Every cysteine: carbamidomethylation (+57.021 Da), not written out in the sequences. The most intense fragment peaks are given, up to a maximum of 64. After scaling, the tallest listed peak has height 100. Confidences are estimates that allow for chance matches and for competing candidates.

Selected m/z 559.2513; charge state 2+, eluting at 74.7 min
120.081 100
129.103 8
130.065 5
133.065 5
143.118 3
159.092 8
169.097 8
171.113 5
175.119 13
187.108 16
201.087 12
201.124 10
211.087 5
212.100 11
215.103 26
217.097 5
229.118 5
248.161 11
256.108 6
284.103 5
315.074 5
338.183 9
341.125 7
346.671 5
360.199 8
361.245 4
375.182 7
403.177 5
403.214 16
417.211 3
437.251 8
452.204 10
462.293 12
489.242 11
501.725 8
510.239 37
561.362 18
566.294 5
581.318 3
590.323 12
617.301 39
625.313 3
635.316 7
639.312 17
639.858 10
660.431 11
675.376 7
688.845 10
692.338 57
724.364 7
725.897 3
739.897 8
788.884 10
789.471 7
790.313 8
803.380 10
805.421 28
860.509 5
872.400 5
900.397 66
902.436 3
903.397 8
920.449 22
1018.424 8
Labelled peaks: {"y1": 175.119, "y2": 338.183, "y3": 437.251, "y4": 566.294, "y6": 790.313, "y7": 903.397, "y7^2": 452.204, "y8": 1018.424, "b2": 215.103, "y5-H3PO4": 635.316, "y6-H3PO4": 692.338, "y6-H3PO4^2": 346.671, "y7-H3PO4": 805.421, "y7-H3PO4^2": 403.214, "y8-H3PO4": 920.449, "a2": 187.108}
Sequence: VDLGS[+79.9663]EVYR
Estimated confidence: 0.99
Close rivals: nothing close
Modifications: phosphorylation on S5 | Calculated monoisotopic mass: 1116.4853 Da | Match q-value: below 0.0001 | From protein: PDZ and LIM domain protein 4 (PDLIM4, P50479) | Observed mass: 1116.488 Da

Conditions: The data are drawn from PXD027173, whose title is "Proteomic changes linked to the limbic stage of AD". Sample origin: Homo sapiens. The sample: material: brain tissue, entorhinal cortex; clinical group: Alzheimer's disease (Braak stage III-IV); extract: Fe(III)-IMAC phosphopeptide enrichment. Proteolytic enzyme: trypsin. The mass spectrometer used was Q Exactive HF, with HCD as the fragmentation method.